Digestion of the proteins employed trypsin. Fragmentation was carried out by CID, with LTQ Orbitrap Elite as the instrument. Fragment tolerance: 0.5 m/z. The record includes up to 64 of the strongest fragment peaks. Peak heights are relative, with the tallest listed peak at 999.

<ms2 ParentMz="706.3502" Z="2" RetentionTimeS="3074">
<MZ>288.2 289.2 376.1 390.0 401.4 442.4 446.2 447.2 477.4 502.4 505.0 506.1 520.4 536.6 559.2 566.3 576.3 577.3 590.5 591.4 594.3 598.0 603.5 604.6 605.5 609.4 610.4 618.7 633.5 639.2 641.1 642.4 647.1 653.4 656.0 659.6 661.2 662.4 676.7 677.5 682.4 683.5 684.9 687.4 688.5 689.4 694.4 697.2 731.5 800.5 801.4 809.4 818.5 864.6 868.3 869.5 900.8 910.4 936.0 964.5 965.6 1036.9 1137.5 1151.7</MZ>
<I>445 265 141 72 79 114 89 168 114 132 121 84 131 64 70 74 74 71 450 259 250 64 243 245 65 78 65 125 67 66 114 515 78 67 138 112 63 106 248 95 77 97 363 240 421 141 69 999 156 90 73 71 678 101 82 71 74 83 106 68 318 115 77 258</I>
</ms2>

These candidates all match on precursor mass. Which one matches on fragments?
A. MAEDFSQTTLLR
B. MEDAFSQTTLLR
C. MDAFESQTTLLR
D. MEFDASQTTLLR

B. b and y ions matched in the spectrum: 13 for A, 16 for B, 10 for C and 12 for D.

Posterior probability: 0.99
Fragment ions:
697.2	prec-18^2
818.5	y7
288.2	y2
965.6	y8
1151.7	y10
594.3	b5
603.5	y5
447.2	b4
731.5	y6
376.1	b3
502.4	y4
641.1	y11^2
800.5	y7-18
910.4	b8
401.4	y3
566.3	a5
809.4	b7
653.4	a6